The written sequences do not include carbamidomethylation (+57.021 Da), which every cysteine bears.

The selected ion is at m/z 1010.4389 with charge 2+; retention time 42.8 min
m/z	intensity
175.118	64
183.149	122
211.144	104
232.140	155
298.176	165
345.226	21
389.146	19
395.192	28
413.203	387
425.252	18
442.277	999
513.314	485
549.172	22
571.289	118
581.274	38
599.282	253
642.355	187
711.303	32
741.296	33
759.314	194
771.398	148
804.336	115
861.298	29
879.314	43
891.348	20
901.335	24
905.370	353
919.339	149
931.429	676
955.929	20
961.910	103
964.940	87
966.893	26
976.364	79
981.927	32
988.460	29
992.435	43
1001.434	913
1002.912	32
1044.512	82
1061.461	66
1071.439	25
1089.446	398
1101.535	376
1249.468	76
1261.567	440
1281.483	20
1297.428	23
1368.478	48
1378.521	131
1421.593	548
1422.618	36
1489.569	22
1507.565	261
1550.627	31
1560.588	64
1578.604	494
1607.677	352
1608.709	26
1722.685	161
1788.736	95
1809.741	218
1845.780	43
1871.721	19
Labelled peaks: {"175.118": "y1+", "183.149": "a2+", "211.144": "b2+", "232.140": "y2+", "298.176": "b3+", "345.226": "y3+", "389.146": "int. SDW", "395.192": "b4-H2O+", "413.203": "b4+", "425.252": "y4-NH3+", "442.277": "y4+", "513.314": "y5+", "549.172": "int. SDWC", "571.289": "a5+", "581.274": "b5-H2O+", "599.282": "b5+", "642.355": "y6+", "711.303": "y12++", "741.296": "b6-H2O+", "759.314": "b6+", "771.398": "y7+", "804.336": "y13++", "891.348": "a7+", "901.335": "b7-H2O+", "905.370": "y15++", "919.339": "b7+", "931.429": "y8+", "961.910": "y16++", "976.364": "b8+", "1001.434": "prec-H2O++", "1044.512": "y9+", "1071.439": "b9-H2O+", "1089.446": "b9+", "1101.535": "y10+", "1249.468": "b10+", "1261.567": "y11+", "1378.521": "b11+", "1421.593": "y12+", "1507.565": "b12+", "1560.588": "b13-H2O+", "1578.604": "b13+", "1607.677": "y13+", "1788.736": "b15+", "1809.741": "y15+"}
Call: PLSDWCCGICEEAPLGR
Assignment confidence: very high
Chemical formula: C84H130N24O28S3; Precursor error: -0.8 ppm; Matched intensity: 92%; Backbone bonds with an ion: 16 of 16; Precursor neutral mass: 2018.863 Da

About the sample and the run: Experimental condition: run type: standard. The method of fragmentation was HCD. The peptides are synthetic standards.